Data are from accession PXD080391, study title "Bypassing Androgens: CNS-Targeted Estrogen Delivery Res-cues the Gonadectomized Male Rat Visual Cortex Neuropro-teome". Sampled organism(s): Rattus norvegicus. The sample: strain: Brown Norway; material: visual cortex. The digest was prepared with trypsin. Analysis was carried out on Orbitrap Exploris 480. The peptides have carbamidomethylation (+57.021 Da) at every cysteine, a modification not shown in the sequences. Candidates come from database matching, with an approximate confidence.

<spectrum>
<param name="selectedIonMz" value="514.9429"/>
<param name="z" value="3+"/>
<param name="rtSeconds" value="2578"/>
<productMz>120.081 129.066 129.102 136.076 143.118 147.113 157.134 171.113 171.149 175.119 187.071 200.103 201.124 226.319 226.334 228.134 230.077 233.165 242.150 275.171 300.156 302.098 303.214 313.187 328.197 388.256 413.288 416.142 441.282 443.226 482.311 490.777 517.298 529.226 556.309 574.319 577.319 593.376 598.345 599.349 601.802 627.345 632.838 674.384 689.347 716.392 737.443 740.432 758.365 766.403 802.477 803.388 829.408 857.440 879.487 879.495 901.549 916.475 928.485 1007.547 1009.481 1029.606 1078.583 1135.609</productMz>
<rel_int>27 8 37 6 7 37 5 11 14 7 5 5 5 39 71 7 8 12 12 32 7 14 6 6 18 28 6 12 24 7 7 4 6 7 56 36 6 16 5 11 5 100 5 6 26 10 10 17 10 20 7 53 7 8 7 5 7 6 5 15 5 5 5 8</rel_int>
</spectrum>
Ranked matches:
- KGAAIDALNDGELQK, 99%
Molecular formula: C65H111N19O24 | Monoisotopic mass: 1541.8049 Da | Share of listed intensity explained: 61% | Backbone bonds with an ion: 11 of 14 | Measured neutral mass: 1541.807 Da | Order not shown by the fragments: K1-A4
Explained peaks: y1+ 147.113; y2+ 275.171; y3+ 388.256; y4+ 517.298; y5+ 574.319; y6+ 689.347; y7+ 803.388; y8+ 916.475; b4+ 328.197; b5+ 441.282; b6+ 556.309; b7+ 627.345; b8+ 740.432; y1-H2O+ 129.102; b3-H2O++ 120.081; a5+ 413.288; a7+ 599.349; int. GA 129.066; int. DA 187.071; int. GAA 200.103; int. LN 228.134; int. ND 230.077; int. LQ 242.150; int. AID 300.156; int. DGE 302.098; int. GAAI 313.187; int. NDGE 416.142